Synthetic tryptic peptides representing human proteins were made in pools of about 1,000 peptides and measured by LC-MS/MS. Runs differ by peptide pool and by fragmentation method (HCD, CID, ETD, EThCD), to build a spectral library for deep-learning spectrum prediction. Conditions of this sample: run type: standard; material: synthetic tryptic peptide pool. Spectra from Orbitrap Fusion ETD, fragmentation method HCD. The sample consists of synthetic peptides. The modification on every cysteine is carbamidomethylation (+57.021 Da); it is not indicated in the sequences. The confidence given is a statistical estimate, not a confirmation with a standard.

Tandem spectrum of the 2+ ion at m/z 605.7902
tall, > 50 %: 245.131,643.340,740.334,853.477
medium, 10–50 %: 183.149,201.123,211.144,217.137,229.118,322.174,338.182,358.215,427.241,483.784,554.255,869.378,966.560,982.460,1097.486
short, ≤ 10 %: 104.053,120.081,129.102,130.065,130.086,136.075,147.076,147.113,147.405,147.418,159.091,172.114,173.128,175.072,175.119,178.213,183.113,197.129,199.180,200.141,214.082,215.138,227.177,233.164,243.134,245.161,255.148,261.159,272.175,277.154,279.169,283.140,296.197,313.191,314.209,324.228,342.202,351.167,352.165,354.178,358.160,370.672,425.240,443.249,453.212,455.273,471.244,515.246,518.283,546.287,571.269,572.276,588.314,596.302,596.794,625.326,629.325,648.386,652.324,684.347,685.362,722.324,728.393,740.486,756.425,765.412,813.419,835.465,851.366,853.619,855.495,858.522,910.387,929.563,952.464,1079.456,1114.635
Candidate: LDLEWTDYR
Probability: 99%
Modified residues: none; Precursor mass error: -0.6 ppm; Intensity explained: 33%; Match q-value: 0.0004; Stretches of unproven order: none
Identified fragments: [(740.334, "y5"), (338.182, "y2"), (869.378, "y6"), (982.460, "y7"), (229.118, "b2"), (554.255, "y4"), (1097.486, "y8"), (201.123, "a2"), (342.202, "b3"), (175.119, "y1"), (159.091, "immonium W"), (358.160, "internal DLE"), (851.366, "y6-H2O"), (453.212, "y3"), (471.244, "b4"), (722.324, "y5-H2O"), (443.249, "a4"), (136.075, "immonium Y"), (314.209, "a3"), (370.672, "y5²⁺")]